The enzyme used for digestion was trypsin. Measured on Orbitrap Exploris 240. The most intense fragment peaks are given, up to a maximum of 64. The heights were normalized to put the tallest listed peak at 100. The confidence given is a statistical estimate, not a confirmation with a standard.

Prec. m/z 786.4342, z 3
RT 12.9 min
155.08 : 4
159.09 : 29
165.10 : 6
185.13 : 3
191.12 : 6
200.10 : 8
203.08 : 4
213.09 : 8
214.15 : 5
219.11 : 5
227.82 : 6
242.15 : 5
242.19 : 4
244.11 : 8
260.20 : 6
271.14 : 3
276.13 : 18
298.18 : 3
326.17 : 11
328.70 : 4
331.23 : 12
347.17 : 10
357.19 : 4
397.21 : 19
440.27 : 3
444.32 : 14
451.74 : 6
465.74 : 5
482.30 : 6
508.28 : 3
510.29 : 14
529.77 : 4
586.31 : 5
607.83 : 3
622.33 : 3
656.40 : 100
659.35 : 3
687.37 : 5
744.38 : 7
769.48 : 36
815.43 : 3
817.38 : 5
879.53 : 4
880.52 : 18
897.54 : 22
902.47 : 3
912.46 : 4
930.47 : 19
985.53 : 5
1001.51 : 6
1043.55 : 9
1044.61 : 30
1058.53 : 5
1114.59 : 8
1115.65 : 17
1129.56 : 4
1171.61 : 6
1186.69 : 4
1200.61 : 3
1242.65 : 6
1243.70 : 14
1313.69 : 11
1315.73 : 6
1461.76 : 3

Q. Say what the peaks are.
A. y6 656.40, y7 769.48, y9 1044.61, imm W 159.09, y8 897.54, b9 930.47, internal PDIA 397.21, y8-NH3 880.52, internal FQ 276.13, y10 1115.65, internal PDIAL 510.29, y4 444.32, y12 1243.70, y3 331.23, internal IPD 326.17, b14 1313.69, internal AFQ 347.17, b10 1043.55, internal PD 213.09, internal AGA 200.10, b11 1114.59, internal GW 244.11, b8 744.38, b13 1242.65, y2 260.20, b12 1171.61, internal AF-CO 191.12, y20-NH3²⁺ 985.53, b12²⁺ 586.31, internal QI 242.15, b7 687.37, b9²⁺ 465.74, internal AF 219.11, internal QI-CO 214.15, y8-H2O 879.53, b2 242.19, b9-H2O 912.46, y11 1186.69, internal GWL 357.19, y6²⁺ 328.70, internal LA 185.13, a9 902.47, internal AGAA 271.14, y8-H2O²⁺ 440.27

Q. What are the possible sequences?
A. IKETSGAGWLAGAAFQIPDIALK
Conf.: 99%

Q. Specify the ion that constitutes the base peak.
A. It is y6 at m/z 656.40: the last 6 residues (PDIALK), charge 1+.